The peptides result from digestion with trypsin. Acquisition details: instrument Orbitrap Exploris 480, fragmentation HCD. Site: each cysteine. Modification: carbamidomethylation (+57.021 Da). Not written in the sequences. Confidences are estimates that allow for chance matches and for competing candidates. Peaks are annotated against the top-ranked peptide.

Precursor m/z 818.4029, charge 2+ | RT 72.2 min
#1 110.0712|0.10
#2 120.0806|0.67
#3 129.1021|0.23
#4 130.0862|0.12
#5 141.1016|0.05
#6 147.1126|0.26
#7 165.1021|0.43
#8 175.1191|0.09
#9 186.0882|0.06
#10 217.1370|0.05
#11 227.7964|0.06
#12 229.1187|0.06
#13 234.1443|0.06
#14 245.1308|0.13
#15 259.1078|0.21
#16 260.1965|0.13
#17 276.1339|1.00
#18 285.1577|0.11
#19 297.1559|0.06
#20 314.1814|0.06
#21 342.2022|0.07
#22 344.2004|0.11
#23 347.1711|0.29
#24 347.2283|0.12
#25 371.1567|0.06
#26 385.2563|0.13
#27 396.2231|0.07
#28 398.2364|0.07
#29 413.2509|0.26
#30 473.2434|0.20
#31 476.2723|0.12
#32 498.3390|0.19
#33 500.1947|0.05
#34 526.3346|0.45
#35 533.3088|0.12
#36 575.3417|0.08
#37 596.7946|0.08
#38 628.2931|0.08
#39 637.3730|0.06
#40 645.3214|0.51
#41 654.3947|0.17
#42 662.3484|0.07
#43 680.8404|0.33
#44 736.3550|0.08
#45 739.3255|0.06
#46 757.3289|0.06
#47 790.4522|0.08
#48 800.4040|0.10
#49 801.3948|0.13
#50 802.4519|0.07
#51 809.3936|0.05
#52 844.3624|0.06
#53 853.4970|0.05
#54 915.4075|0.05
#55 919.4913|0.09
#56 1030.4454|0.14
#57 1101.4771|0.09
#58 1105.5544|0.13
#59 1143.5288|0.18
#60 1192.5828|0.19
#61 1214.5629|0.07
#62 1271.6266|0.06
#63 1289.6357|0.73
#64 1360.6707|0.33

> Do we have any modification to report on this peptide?
No, there is none to report.

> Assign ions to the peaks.
147.1126 y1, 260.1965 y2, 533.3088 y4, 662.3484 y5, 790.4522 y6, 919.4913 y7, 1105.5544 y9, 1192.5828 y10, 596.7946 y10^2, 1289.6357 y11, 645.3214 y11^2, 1360.6707 y12, 680.8404 y12^2, 276.1339 b2, 347.1711 b3, 129.1021 y1-H2O, 130.0862 y1-NH3, 1271.6266 y11-H2O, 259.1078 b2-NH3, 809.3936 prec-H2O^2, 297.1559 internal QAP, 371.1567 internal PSGE, 500.1947 internal PSGEE, 628.2931 internal PSGEEK, 120.0806 Imm-F

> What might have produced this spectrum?
FQAPSGEEKESWIK (prob. 0.99)

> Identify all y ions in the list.
y1, y2, y4, y5, y6, y7, y9, y10, y11 and y12.

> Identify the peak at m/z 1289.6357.
The ion y11 accounts for m/z 1289.6357: the last 11 residues (PSGEEKESWIK), charge 1+.